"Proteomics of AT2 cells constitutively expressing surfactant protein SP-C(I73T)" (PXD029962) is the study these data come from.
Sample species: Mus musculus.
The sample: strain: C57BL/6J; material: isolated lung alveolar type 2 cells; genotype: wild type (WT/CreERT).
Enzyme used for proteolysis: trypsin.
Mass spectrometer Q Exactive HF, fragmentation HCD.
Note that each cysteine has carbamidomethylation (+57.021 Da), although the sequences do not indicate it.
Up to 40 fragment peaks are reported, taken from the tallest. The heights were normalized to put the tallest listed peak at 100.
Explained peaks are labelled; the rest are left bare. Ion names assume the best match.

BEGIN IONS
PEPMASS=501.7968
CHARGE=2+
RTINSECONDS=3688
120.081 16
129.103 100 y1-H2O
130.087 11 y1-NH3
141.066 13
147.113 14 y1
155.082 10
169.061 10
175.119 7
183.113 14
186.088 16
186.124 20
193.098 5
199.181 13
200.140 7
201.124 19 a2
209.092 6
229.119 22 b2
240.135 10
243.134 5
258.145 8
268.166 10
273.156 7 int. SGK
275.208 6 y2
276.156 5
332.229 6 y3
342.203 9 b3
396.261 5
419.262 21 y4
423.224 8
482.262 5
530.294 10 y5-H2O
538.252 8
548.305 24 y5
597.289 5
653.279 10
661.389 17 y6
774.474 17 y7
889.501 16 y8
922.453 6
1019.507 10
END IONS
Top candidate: LDLIESGKK
Match probability: 99%
Modifications: none
Formula: C44H79N11O15
Calculated mass: 1001.5757 Da
Precursor mass error: +3.3 ppm
Cleavages seen: 8 of 8
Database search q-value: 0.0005
Protein: Aldehyde dehydrogenase 1A1 (Aldh1a1, P24549)
Protein positions: 355-363
Species: Mus musculus
Precursor neutral mass: 1001.579 Da
Termini: one end was not made by the enzyme
Order not fixed by the main ion series: none